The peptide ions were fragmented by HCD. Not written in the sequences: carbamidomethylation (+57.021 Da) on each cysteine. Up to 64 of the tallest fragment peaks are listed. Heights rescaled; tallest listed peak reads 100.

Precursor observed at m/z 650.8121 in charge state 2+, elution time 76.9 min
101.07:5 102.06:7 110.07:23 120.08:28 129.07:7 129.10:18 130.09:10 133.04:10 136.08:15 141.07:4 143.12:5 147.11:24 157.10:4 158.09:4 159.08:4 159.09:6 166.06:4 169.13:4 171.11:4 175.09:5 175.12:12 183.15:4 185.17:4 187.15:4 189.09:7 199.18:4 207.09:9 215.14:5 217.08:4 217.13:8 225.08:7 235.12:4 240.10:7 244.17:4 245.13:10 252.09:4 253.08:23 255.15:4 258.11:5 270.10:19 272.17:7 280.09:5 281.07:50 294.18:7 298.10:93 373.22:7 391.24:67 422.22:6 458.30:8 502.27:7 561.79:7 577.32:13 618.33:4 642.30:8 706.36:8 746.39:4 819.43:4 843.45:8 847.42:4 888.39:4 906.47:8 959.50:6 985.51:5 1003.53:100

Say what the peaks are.
102.06 → immonium E
110.07 → immonium H
120.08 → immonium F
133.04 → a1
158.09 → y1-NH3
175.12 → y1
235.12 → int HP
255.15 → y2-NH3
270.10 → a2
272.17 → y2
280.09 → b2-H2O
298.10 → b2
373.22 → y3
502.27 → y9++
561.79 → y10-H2O++
577.32 → y5
642.30 → prec-NH3++
706.36 → y6
906.47 → y8
985.51 → y9-H2O
1003.53 → y9

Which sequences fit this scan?
* CHPSIEGFTPR (very high)